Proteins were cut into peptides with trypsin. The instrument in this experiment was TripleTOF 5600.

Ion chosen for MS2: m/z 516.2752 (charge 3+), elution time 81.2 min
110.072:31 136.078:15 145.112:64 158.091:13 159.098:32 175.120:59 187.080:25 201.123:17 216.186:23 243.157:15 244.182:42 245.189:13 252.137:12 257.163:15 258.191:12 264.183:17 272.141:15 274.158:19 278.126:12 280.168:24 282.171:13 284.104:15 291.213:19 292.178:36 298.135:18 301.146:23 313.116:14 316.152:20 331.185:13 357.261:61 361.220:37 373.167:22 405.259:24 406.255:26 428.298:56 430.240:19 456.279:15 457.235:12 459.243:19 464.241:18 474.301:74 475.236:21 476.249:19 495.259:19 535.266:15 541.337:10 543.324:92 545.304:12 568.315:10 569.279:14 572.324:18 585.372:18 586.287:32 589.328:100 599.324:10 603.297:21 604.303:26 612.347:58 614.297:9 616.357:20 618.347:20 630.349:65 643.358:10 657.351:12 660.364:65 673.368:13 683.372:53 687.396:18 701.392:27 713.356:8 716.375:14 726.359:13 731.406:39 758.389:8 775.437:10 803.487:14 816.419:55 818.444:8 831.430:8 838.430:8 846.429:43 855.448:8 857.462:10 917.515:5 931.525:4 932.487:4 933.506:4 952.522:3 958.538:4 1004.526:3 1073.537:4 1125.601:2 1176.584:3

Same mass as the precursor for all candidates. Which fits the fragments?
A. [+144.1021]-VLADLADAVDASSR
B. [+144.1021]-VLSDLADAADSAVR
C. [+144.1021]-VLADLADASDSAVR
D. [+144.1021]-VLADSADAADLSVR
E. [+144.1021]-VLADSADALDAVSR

Option D.

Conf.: 99%
Fragment ions: 158.091 is y1-17; 175.120 is y1; 201.123 is int LS; 216.186 is a1; 244.182 is b1; 257.163 is y2-17; 316.152 is int DLS; 357.261 is b2; 361.220 is y3; 428.298 is b3; 459.243 is y9^2; 474.301 is y4; 543.324 is b4; 589.328 is y5; 612.347 is b5-18; 630.349 is b5; 660.364 is y6; 683.372 is b6-18; 701.392 is b6; 731.406 is y7; 816.419 is b7; 846.429 is y8; 1073.537 is b10